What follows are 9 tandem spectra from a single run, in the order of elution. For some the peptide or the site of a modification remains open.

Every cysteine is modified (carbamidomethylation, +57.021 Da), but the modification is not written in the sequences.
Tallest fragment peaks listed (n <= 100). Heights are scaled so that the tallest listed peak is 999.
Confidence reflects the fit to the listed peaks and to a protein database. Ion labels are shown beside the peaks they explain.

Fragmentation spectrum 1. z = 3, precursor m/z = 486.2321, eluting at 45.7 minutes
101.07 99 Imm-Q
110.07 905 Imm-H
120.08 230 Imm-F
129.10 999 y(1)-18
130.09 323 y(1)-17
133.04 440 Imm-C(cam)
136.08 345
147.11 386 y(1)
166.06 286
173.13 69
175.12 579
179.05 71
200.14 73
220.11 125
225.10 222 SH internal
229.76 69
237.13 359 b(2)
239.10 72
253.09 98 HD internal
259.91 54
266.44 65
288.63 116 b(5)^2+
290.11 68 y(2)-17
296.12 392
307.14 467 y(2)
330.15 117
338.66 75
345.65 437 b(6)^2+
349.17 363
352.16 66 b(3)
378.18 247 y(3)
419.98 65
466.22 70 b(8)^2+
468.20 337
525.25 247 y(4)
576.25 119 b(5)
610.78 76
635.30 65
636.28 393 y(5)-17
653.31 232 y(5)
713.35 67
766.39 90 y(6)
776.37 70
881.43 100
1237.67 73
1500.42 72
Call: VHDSHNIQFACK at M+1
Conf.: high
Measured neutral mass: 1455.674 Da (M+1 peak) | Residues whose order the peaks leave open: V1-H2, S4-H5

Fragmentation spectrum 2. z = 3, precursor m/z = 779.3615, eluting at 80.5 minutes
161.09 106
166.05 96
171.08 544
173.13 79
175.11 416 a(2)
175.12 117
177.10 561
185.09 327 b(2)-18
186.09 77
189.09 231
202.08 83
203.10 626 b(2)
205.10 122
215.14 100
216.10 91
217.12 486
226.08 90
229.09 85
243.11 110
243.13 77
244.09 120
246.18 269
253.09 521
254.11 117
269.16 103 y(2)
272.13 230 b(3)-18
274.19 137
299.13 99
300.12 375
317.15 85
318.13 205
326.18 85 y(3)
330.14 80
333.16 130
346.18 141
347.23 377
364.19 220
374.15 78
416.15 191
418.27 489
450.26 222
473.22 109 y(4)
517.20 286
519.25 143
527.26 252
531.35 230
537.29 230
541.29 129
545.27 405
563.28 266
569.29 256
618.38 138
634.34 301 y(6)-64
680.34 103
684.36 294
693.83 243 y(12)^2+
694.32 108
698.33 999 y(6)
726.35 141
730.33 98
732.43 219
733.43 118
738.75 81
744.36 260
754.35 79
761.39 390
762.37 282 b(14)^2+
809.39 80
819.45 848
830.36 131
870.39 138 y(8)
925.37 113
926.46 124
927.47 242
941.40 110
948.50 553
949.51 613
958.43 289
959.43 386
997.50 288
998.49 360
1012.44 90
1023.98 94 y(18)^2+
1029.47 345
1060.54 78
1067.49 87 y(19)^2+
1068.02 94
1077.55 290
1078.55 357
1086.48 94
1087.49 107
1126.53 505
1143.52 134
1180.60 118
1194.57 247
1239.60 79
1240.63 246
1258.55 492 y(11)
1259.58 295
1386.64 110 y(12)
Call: TTSTSNQMVKPYQGDPQM(ox)GHL
Conf.: high
Measured neutral mass: 2335.063 Da | Residues whose order the peaks leave open: T4-V9, P11-Q13, P16-Q17, H20-L21

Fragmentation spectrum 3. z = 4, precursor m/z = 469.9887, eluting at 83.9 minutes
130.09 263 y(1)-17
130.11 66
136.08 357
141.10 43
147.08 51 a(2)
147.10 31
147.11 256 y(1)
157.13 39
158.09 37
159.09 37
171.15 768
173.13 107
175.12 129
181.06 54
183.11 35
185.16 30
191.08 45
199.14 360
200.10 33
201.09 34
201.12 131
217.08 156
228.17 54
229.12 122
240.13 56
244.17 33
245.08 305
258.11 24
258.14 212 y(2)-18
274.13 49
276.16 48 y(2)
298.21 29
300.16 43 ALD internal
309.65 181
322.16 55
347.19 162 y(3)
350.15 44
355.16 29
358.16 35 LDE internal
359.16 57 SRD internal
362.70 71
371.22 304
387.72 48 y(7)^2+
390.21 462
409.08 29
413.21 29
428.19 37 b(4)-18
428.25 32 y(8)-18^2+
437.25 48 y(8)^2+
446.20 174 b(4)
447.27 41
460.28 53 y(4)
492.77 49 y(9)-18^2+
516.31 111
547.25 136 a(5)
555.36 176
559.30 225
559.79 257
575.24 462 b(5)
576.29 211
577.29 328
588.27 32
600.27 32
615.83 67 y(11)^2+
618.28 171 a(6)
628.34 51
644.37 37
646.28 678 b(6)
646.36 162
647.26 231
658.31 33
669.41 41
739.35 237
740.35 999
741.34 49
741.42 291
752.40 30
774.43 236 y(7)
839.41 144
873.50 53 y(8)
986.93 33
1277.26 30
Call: SSRDEALDEVKGEIAEK at M+1
Conf.: high
Measured neutral mass: 1875.926 Da (M+1 peak) | Residues whose order the peaks leave open: S1-D4, L7-E9, K11-E13

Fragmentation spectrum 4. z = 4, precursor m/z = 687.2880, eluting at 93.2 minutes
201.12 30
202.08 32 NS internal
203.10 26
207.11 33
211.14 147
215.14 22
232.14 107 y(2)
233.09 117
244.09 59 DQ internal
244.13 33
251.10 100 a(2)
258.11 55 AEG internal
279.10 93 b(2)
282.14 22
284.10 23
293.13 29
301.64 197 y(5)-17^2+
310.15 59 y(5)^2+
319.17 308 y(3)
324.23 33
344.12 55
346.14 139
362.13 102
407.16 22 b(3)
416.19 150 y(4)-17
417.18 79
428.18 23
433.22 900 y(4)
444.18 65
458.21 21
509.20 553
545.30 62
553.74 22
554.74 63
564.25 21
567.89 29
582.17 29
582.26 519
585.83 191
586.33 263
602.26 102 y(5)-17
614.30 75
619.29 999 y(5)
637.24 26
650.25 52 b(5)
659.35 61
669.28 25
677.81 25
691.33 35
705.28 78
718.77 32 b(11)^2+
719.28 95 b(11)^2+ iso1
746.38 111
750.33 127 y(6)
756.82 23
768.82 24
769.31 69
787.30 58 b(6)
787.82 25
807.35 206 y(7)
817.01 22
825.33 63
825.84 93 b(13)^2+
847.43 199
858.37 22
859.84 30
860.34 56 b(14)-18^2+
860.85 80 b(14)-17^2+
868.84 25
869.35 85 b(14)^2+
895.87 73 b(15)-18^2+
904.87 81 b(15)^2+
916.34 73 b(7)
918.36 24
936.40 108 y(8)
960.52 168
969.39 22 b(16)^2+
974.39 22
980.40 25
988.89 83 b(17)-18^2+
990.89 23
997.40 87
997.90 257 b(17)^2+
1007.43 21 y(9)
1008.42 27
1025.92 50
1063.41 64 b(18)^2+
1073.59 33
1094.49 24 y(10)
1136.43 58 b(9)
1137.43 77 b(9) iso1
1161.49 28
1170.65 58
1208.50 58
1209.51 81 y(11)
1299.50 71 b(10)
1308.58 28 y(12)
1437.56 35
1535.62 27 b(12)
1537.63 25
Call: YDQNEHEGYYHVDSAEGMWNSGR at M+2
Conf.: high
Measured neutral mass: 2745.123 Da (M+2 peak) | Residues whose order the peaks leave open: Y1-D2, N4-E5, G8-Y9, G22-R23

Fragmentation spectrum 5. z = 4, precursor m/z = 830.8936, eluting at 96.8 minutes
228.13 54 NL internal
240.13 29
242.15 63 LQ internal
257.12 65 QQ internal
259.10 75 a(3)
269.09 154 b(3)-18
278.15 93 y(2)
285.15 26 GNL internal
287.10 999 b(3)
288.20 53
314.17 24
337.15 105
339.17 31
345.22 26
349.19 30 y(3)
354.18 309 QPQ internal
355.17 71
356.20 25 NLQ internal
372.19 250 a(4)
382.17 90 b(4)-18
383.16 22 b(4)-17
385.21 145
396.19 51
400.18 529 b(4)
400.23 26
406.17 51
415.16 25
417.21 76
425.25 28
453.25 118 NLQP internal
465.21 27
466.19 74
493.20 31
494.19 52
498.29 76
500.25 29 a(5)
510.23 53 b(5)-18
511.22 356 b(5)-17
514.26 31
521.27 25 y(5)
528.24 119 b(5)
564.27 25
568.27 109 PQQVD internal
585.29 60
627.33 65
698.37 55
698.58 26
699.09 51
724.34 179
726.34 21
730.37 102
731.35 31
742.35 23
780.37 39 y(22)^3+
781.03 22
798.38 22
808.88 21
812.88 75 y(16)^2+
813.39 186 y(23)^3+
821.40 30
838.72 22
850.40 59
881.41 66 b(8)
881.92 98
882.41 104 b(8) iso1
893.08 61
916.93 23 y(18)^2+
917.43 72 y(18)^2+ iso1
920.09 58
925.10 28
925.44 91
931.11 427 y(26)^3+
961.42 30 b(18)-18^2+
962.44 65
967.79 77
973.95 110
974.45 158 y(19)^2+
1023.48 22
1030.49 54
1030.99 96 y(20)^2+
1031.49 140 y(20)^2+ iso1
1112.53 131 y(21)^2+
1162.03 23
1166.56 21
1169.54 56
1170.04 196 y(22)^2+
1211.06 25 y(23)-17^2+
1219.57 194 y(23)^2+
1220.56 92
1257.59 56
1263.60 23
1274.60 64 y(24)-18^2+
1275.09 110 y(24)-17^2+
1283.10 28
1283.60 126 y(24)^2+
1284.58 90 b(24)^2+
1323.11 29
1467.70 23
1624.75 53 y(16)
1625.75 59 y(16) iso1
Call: DGNLQPQQVDYIN(deam)AHGTSTAANDRTETAAMK at M+2
Conf.: low
Also possible: DGNLQPQQVDYINAHGTSTAANDRTETAAMK at M+3 (very low); DGNLQPQQVDYINAHGTSTAAN(deam)DRTETAAMK at M+2 (very low)
Either deamidation, or the instrument picked a heavier isotope.
Measured neutral mass: 3319.545 Da (M+2 peak)

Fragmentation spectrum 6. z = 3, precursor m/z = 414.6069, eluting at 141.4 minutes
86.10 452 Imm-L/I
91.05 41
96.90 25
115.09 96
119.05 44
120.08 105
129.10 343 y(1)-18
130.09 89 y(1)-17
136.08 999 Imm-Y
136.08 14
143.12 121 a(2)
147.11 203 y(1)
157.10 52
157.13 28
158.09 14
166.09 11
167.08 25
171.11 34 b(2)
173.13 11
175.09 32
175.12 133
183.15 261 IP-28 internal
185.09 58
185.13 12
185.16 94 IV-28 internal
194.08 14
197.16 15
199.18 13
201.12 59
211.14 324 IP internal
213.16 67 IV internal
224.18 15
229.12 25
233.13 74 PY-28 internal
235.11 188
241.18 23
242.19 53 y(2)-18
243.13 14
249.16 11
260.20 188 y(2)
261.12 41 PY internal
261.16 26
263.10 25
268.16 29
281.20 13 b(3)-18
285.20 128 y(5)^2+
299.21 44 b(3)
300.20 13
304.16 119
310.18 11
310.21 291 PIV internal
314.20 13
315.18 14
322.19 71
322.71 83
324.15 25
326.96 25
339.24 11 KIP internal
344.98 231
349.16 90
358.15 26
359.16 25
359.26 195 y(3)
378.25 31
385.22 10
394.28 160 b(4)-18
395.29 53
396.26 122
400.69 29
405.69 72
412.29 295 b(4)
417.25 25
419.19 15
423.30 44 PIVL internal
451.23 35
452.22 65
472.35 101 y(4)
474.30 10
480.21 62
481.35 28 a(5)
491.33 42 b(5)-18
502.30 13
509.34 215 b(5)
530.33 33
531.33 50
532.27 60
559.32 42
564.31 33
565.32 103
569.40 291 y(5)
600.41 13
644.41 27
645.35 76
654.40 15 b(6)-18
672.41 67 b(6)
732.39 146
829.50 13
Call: GLKIPYPIVLK at M+1
Conf.: high
Measured neutral mass: 1240.799 Da (M+1 peak) | Residues whose order the peaks leave open: G1-L2

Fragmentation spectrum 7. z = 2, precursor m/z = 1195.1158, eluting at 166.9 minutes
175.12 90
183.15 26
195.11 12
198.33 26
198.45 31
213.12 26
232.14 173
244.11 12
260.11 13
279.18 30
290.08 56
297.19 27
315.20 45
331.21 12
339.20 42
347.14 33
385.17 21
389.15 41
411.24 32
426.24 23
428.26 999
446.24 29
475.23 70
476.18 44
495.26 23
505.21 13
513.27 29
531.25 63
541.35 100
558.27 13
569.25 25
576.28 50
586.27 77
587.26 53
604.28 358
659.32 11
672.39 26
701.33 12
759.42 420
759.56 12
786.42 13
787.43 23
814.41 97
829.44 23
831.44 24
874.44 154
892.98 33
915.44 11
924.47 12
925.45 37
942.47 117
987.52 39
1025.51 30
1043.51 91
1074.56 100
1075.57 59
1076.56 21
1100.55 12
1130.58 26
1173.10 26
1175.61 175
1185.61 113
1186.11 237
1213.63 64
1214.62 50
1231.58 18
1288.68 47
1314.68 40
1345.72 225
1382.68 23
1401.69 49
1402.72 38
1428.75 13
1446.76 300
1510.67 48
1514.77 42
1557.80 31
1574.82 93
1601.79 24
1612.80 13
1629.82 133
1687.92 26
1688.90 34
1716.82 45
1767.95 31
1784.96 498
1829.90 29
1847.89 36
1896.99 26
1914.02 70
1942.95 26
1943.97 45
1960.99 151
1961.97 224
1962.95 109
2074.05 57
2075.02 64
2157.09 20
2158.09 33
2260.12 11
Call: unassigned
Measured neutral mass: 2388.217 Da

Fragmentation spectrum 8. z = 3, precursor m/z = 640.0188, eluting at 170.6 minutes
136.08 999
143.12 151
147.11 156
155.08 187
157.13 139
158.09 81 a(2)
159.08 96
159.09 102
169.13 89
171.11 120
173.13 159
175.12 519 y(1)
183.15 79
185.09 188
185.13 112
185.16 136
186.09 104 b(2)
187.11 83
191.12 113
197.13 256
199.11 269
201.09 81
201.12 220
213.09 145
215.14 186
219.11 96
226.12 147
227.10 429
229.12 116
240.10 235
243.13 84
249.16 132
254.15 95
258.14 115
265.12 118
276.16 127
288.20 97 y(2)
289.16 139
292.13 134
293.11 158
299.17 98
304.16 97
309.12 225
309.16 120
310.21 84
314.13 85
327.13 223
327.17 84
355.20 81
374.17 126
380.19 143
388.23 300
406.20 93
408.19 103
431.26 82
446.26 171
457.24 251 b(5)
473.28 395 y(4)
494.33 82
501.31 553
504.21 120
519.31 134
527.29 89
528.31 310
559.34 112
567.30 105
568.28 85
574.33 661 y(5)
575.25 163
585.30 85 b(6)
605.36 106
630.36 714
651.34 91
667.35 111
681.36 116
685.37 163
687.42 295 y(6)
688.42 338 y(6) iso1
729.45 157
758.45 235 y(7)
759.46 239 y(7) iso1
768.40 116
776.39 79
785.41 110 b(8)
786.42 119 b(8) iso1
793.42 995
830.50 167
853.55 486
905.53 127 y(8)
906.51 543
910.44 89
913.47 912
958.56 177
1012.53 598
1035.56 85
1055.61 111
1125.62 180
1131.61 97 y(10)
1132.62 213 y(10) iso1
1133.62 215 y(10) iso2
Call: QGTLGQLSPEFALTGQLR at M+2
Conf.: high
Measured neutral mass: 1917.035 Da (M+2 peak) | Residues whose order the peaks leave open: Q1-G2, T3-G5, L7-S8, P9-E10, G15-Q16

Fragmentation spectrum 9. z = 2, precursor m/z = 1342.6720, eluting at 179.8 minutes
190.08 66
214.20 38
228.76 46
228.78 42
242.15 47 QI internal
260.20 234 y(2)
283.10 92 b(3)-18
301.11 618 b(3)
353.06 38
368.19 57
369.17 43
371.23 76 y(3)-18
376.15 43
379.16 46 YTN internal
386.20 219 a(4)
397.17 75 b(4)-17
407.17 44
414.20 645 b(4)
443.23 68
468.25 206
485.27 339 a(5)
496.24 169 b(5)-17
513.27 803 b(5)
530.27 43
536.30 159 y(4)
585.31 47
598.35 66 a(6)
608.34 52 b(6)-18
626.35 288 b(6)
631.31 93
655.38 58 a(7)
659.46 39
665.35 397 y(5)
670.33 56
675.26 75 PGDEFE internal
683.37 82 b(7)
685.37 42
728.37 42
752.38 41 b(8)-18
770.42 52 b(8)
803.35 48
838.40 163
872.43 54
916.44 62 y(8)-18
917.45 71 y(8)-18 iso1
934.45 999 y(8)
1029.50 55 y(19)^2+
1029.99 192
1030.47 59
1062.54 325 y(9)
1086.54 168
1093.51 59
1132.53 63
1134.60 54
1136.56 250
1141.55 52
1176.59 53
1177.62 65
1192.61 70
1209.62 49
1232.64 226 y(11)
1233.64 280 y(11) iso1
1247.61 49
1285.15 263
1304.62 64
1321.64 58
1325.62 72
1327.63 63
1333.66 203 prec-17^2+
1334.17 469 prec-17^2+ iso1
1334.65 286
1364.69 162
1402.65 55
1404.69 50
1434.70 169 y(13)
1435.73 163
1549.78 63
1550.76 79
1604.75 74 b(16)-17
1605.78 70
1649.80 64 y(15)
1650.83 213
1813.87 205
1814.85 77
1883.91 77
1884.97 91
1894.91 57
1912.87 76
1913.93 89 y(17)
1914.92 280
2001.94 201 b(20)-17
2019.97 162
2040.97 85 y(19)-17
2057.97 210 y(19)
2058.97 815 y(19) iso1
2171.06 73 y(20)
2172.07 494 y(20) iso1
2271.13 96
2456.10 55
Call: N(deam)GQIVIGSTYTNAMGLKPGDEFEIK at M+1
Conf.: medium
Also possible: NGQ(deam)IVIGSTYTNAMGLKPGDEFEIK at M+1 (very low)
Measured neutral mass: 2683.329 Da (M+1 peak)

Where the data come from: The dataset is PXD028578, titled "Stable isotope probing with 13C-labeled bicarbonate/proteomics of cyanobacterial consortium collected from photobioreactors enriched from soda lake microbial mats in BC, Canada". Cell pellets lysed in SDT buffer with bead beating and heating; FASP tryptic digestion; nanoLC on 50 cm PepMap C18 column, 260 min gradient, Q Exactive Plus Orbitrap; 13C/12C of peptides by Calis-p. Sample details: organism: cyanobacterial consortium (Candidatus Phormidium alkaliphilum with heterotrophic bacteria); material: cell pellet; treatment: 13C-bicarbonate (2% 13C); setting: stirred photobioreactor, 16:8 h light:dark. The proteins had been digested by trypsin. Method used for fragmentation: HCD.